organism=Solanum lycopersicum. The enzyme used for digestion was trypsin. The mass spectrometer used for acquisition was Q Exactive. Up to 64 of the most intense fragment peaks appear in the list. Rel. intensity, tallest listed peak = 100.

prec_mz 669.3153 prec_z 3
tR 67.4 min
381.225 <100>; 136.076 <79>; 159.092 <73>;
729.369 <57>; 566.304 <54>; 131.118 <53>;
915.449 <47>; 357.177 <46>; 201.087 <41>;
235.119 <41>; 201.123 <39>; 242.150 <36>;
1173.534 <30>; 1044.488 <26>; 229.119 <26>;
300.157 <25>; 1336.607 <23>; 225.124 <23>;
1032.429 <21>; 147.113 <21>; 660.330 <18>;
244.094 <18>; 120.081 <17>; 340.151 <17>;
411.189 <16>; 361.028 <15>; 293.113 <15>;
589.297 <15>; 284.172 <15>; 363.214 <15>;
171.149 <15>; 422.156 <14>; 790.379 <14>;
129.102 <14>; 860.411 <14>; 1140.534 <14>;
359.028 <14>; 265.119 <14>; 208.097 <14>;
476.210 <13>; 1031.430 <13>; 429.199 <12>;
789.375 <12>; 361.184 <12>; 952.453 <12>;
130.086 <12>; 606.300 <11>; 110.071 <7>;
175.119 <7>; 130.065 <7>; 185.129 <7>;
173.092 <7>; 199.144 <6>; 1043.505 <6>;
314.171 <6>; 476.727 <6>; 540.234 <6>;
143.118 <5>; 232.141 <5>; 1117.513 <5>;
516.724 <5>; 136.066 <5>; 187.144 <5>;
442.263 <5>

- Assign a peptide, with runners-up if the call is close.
  LQDIAEYEEWYGQPHK [0.99]

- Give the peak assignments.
  immonium H 110.071; y1-18 129.102; y1-17 130.086; immonium Y 136.076; y1 147.113; immonium W 159.092; AE-28 internal 173.092; IA internal 185.129; AE internal 201.087; DI-28 internal 201.123; b2-17 225.124; DI internal 229.119; PH internal 235.119; b2 242.150; QD internal 244.094; EY-28 internal 265.119; y2 284.172; EY internal 293.113; DIA internal 300.157; IAE internal 314.171; b3-17 340.151; b3 357.177; y3-18 363.214; y3 381.225; EYE internal 422.156; DIAE internal 429.199; y5 566.304; y6 729.369; y7 915.449; y8 1044.488; y9 1173.534; y10 1336.607

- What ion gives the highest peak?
  It is y3 at m/z 381.225: the last 3 residues (PHK), charge 1+.

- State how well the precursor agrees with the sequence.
  The error is +1.2 ppm, given a calculated m/z of 669.3145.